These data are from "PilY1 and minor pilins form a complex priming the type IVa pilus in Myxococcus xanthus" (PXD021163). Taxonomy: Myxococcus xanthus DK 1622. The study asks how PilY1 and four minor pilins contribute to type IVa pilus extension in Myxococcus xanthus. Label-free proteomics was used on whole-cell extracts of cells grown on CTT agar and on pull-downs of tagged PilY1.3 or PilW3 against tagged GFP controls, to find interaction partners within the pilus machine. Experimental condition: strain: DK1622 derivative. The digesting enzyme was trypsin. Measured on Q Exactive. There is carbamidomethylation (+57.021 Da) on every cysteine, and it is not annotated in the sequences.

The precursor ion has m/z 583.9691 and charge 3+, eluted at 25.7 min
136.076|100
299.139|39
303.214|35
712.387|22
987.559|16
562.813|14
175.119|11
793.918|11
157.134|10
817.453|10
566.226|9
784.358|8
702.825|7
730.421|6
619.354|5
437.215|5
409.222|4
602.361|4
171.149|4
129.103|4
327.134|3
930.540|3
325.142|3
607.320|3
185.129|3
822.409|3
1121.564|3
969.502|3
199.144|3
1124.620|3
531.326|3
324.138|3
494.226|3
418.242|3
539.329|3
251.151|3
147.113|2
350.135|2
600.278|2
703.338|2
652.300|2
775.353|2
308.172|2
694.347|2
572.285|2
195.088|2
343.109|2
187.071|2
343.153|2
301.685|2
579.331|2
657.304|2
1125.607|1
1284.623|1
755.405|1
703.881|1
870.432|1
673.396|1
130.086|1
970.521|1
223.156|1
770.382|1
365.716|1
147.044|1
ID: YYGELHGLSGAALDKR
Certainty: 0.99
Elemental formula: C78H120N22O24
Monoisotopic mass: 1748.8846 Da
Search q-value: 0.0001
Species: Myxococcus xanthus
Precursor neutral mass: 1748.885 Da
Residues the ladder does not order: G3-E4
Fragment assignments: Imm-Y 136.076 | AL-CO internal 157.134 | y1 175.119 | AL internal 185.129 | GE internal 187.071 | HG internal 195.088 | LH-CO internal 223.156 | LH internal 251.151 | a2 299.139 | y5++ 301.685 | y2 303.214 | LHG internal 308.172 | b2 327.134 | YGE internal 350.135 | y7++ 365.716 | y3 418.242 | GELH internal 437.215 | y4 531.326 | y11++ 562.813 | y5 602.361 | y12++ 619.354 | y6 673.396 | y14++ 712.387 | y7 730.421 | y15++ 793.918 | y8 817.453 | y9 930.540 | y10 987.559 | y11 1124.620